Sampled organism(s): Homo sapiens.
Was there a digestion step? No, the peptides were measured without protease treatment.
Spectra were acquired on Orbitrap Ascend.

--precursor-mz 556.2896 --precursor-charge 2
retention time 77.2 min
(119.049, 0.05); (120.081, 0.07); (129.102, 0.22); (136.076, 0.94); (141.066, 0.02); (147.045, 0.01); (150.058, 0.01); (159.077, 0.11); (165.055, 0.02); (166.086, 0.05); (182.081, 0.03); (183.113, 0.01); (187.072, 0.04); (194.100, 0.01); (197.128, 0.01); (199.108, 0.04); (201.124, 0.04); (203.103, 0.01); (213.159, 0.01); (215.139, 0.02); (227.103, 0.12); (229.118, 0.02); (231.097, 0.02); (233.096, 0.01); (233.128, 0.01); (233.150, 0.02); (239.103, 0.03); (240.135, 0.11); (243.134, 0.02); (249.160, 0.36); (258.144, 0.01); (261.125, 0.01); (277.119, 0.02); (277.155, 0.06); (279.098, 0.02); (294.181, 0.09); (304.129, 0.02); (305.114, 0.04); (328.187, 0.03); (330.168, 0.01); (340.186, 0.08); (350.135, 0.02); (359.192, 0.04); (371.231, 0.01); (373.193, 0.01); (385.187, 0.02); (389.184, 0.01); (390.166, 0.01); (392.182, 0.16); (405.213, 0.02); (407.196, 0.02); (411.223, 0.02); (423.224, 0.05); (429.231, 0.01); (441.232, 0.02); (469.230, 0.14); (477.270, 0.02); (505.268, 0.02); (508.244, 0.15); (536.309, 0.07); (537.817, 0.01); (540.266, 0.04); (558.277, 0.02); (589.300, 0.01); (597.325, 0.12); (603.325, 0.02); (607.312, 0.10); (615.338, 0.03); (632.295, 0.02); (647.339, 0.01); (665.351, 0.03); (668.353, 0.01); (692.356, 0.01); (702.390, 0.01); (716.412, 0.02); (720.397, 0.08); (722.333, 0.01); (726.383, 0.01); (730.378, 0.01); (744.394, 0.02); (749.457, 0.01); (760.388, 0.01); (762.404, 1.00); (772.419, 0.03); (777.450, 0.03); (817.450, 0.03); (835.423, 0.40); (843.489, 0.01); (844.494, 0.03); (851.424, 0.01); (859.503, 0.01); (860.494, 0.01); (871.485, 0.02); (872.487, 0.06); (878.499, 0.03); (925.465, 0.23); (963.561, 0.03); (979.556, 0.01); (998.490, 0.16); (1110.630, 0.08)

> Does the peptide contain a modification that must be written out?
No, none to report.

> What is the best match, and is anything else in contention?
LYDLVTEKM
Posterior probability: 99%

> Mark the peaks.
- y1, 150.058
- y3, 407.196
- y4, 508.244
- y5, 607.312
- y6, 720.397
- y7, 835.423
- y8, 998.490
- b2, 277.155
- b3, 392.182
- b4, 505.268
- y2-NH3, 261.125
- y3-H2O, 389.184
- y3-NH3, 390.166
- y5-H2O, 589.300
- y6-H2O, 702.390
- a2, 249.160
- a4, 477.270
- internal-DLV, 328.187
- internal-VTE, 330.168
- internal-TEK, 359.192
- immonium Y, 136.076
Probably co-isolated: DAYPEIEKF (2+, m/z 556.27): y1 166.086, b2 187.072, y2 294.181, b3 350.135, y3 423.224, y4 536.309, y5 665.351, y6 762.404, y7 925.465